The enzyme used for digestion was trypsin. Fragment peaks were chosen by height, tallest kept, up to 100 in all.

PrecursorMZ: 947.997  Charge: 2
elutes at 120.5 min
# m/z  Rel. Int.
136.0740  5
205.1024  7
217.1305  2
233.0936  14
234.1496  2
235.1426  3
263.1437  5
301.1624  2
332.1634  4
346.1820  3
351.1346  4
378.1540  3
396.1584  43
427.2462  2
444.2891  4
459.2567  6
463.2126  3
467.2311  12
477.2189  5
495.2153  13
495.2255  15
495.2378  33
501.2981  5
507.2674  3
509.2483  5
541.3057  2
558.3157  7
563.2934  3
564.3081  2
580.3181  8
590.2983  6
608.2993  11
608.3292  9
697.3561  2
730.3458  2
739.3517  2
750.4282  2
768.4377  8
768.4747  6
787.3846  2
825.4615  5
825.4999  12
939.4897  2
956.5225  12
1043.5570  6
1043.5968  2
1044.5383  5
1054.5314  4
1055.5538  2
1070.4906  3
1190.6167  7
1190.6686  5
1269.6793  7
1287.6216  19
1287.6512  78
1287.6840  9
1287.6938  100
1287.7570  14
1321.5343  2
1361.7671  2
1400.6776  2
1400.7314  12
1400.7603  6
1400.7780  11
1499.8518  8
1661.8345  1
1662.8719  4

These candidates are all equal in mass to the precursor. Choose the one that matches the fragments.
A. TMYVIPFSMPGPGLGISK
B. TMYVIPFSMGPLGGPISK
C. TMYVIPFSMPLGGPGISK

Choice B, TMYVIPFSMGPLGGPISK.

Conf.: 99%
Fragment ions: b3 = 396.1584; b4 = 495.2255; b2 = 233.0936; a4 = 467.2311; y10 = 956.5225; b5 = 608.2993; y13 = 1287.6840; y15 = 1499.8518; a5 = 580.3181; y13-H2O = 1269.6793; a2 = 205.1024; y6 = 558.3157; y12 = 1190.6167; y8 = 768.4747; y11 = 1043.5570; b5-H2O = 590.2983; y14 = 1400.7603; b4-H2O = 477.2189; y5 = 501.2981; immonium Y = 136.0740; y16 = 1662.8719; y4 = 444.2891; b9 = 1070.4906; b3-H2O = 378.1540; y6-NH3 = 541.3057; y15(2+) = 750.4282; parent-NH3(2+) = 939.4897; b16 = 1661.8345